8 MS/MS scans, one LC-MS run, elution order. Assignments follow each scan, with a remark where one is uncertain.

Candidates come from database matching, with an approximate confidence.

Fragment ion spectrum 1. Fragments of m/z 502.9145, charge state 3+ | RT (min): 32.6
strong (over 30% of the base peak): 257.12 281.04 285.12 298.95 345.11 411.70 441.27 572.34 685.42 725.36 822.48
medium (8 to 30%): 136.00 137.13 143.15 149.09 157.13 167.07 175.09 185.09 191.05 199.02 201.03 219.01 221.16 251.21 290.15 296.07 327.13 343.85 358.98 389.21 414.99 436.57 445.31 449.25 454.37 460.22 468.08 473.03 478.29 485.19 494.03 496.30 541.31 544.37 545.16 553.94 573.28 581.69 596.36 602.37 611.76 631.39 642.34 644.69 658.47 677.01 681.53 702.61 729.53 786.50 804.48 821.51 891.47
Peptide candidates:
  HFVGMLPEK[Label:13C(6)15N(2)]DC[Carbamidomethyl]R[Label:13C(6)15N(4)], 0.99
Interpreted peaks: b2 2+ 143.15; y1 185.09; b4 2+ 221.16; a2 257.12; b2 285.12; y4 2+ 298.95; y2 345.11; y6 2+ 411.70; b4 441.27; y3 460.22; b5 572.34; b5 isotope 573.28; y4 596.36; y10 2+ 611.76; b6 or y11 2+ 685.42; y5 725.36; y6 822.48

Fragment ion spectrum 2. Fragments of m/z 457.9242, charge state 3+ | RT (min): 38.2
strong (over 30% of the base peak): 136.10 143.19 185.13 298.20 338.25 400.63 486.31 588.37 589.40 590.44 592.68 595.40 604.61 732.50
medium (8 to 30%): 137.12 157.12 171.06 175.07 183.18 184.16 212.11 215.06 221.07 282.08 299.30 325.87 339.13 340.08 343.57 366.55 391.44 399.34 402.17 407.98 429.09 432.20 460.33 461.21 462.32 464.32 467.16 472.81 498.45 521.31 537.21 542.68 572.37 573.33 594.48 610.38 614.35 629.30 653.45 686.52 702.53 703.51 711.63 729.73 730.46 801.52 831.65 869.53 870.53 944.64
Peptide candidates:
  AVQELVHPVVDR[Label:13C(6)15N(4)], 0.99
Interpreted peaks: a2 143.19; y1 185.13; y5 2+ 298.20; y3 399.34; y8 2+ 472.81; y4 498.45; b10 2+ or y9 2+ 537.21; b11 2+ 594.48; y5 595.40; y6 732.50; y7 831.65; y8 944.64

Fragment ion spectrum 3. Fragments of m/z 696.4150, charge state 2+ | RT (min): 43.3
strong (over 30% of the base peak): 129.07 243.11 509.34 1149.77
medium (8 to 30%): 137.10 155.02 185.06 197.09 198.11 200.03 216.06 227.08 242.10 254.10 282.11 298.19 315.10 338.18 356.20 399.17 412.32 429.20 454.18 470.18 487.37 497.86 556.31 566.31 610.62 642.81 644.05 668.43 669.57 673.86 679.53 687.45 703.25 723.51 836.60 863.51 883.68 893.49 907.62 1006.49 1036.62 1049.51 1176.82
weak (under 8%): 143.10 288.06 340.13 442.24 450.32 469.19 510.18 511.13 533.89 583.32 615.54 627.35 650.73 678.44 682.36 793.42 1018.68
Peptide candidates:
  [Carbamidomethyl]-GKLEAIITPPPAK, 0.70
Interpreted peaks: y1-H2O 129.07; b2 243.11; b3 356.20; y4 412.32; b8 2+ 442.24; y5 509.34; y5 isotope 510.18; b5 556.31; b6 669.57; prec-H2O 2+ 687.45; y7 723.51; y8 836.60; b8 883.68; y9 907.62; y10-H2O 1018.68; y10 1036.62; y11 1149.77

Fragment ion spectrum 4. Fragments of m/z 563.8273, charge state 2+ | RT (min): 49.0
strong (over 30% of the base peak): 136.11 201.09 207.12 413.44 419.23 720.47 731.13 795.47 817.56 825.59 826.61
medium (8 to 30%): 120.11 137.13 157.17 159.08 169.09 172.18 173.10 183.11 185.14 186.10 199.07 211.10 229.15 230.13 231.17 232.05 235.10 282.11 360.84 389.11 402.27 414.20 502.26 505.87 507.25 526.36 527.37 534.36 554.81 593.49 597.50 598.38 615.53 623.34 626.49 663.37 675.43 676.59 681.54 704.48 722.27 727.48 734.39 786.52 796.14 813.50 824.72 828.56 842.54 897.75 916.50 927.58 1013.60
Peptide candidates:
  LPVLYQVER[Label:13C(6)15N(4)], 0.99
Interpreted peaks: immonium Y 136.11; a2 183.11; y1 185.14; b2 211.10; y3 413.44; prec-H2O 2+ 554.81; y5 704.48; b7-H2O 795.47; b7 813.50; y6 817.56; y7 916.50; y8 1013.60

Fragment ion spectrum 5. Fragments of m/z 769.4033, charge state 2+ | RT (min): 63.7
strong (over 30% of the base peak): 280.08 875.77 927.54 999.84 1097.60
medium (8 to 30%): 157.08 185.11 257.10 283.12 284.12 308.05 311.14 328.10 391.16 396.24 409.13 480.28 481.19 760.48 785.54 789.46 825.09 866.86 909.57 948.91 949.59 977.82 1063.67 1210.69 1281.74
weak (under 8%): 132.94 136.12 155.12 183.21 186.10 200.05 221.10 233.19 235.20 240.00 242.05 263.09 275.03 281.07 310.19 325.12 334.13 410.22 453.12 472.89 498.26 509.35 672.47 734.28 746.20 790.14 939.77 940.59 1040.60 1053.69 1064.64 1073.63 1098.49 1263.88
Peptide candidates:
  QGAAIGIPYFTAYR[Label:13C(6)15N(4)], 0.99
Interpreted peaks: immonium Y 136.12; y1 185.11; b2 186.10; b3-NH3 240.00; b3 257.10; b4-H2O 310.19; b4-NH3 311.14; b4 328.10; b6-H2O 480.28; b6 498.26; prec-H2O 2+ 760.48; y7-H2O 909.57; y7 927.54; y8 1040.60; y9 1097.60; y9 isotope 1098.49; y10 1210.69; y11 1281.74

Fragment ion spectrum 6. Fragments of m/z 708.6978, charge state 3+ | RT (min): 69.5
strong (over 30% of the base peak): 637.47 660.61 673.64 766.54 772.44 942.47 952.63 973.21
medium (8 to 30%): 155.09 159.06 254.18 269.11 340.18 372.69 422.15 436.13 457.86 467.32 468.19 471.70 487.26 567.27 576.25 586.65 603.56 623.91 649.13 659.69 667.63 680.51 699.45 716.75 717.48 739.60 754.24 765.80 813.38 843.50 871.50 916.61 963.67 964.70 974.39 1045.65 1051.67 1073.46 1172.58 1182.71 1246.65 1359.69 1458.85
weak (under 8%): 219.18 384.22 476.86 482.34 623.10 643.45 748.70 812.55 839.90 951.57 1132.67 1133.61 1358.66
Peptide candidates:
  YMHSGPVVAMVWEGLNVVK[Label:13C(6)15N(2)], 0.99
Interpreted peaks: y1 155.09; immonium W 159.06; y2 254.18; y4 467.32; b9 2+ 471.70; y8 2+ 476.86; b5 576.25; b11 2+ 586.65; y6 637.47; y13-H2O 2+ 717.48; y7 766.54; b7 772.44; a8 843.50; b8 871.50; b9 942.47; y8 952.63; y9 1051.67; b10 1073.46; b11 1172.58; y10 1182.71; b12 1358.66

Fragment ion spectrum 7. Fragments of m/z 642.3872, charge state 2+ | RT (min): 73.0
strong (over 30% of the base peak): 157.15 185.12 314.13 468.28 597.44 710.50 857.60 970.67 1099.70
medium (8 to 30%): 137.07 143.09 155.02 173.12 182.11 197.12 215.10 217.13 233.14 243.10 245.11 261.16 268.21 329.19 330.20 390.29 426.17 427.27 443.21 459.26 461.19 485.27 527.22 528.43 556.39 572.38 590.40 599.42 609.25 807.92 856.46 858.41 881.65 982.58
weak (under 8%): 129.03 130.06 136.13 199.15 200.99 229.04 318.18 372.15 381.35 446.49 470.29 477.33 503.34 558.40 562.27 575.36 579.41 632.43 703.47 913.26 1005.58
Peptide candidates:
  ALELFLESLLK[Label:13C(6)15N(2)], 0.99
Interpreted peaks: y1-H2O 137.07; y1 155.02; a2 157.15; b2 185.12; y2 268.21; b3 314.13; y3 381.35; b4 427.27; y4 468.28; b5-H2O 556.39; y5-H2O 579.41; y5 597.44; y6 710.50; y7 857.60; y7 isotope 858.41; y8 970.67; y9 1099.70

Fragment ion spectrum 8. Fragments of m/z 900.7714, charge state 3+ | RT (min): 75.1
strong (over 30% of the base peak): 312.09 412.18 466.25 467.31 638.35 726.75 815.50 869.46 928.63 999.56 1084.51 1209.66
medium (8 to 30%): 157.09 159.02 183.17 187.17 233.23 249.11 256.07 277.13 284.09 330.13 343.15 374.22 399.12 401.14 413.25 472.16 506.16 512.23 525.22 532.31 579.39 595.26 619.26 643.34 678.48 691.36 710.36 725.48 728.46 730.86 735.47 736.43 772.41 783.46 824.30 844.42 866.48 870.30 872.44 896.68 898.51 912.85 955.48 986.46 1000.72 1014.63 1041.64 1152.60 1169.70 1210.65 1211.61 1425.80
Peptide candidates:
  DTLAAISEVLYVDLLEGDTEC[Carbamidomethyl]HAR[Label:13C(6)15N(4)], 0.90
Interpreted peaks: y2 256.07; y4 2+ 277.13; b3-H2O 312.09; b3 330.13; b4 401.14; b5 472.16; b12 2+ 638.35; y6 or b8-H2O 783.46; y14 2+ 844.42; a9 872.44; y7 898.51; y8 955.48; y9 1084.51; y12 1425.80

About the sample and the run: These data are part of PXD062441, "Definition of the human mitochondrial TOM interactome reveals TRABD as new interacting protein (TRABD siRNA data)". Sampled organism(s): Homo sapiens. The study maps the human mitochondrial TOM complex interactome and identifies TRABD as a new interactor. In this dataset, HEK293 cells were treated with TRABD siRNA or non-targeting siRNA, SILAC labelled, and lysates were mixed to measure the effect of TRABD knockdown on the cellular proteome, in four biological replicates with a label switch. The sample: strain: HEK293 Flp-In T-REx; material: whole cell lysate; medium: SILAC DMEM high glucose with 10% dialyzed FBS; time: 72 h after siRNA transfection; silac mix: TRABD siRNA versus non-targeting siRNA. The protease used was trypsin. Run on Orbitrap Ascend, fragmented with HCD. Expect fragment mass errors of up to 0.5 m/z.